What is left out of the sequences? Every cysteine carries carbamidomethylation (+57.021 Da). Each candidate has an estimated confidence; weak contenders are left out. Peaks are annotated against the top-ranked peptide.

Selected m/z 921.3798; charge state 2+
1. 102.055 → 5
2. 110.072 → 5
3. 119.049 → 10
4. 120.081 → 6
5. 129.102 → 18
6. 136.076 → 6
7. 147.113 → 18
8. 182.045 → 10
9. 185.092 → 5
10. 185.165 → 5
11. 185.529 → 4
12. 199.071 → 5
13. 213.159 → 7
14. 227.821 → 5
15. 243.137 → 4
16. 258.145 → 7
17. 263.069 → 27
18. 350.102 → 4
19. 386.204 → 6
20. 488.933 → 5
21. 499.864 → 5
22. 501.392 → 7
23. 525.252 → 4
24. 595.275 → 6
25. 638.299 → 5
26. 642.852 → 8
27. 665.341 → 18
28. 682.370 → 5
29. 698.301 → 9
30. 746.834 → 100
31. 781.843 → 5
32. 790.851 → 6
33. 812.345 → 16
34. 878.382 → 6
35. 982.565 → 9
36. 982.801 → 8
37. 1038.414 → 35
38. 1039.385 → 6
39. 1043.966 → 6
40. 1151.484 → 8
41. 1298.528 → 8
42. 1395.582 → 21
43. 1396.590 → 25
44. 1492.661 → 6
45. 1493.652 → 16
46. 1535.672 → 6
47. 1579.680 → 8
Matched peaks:
147.113: y1 +K
878.382: y7
1038.414: y8 +C
1151.484: y9 +I
698.301: y11++ +PF
1492.661: y12 +P
746.834: y12++
1579.680: y13 +S
263.069: b2 +DM(+15.99)
350.102: b3 +S
129.102: y1-H2O
258.145: y2-NH3
386.204: y3-H2O
781.843: y13-NH3++
199.071: b2-CH4SO
185.092: SP internal
102.055: imm(E)
120.081: imm(F)
Peptide candidates: {"DM(+15.99)SPPFICEETDEQK": "99%"}
PTMs: oxidation on M2 | Theoretical neutral mass: 1840.7495 Da | Precursor mass error: -2.4 ppm | Explained intensity: 53% | Protein's organism: Homo sapiens | Neutral mass: 1840.745 Da

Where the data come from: The biological material was derived from Homo sapiens. Conditions of this sample: method: Q Exactive, LC-MS/MS. The sample was digested using trypsin. Method used for fragmentation: HCD.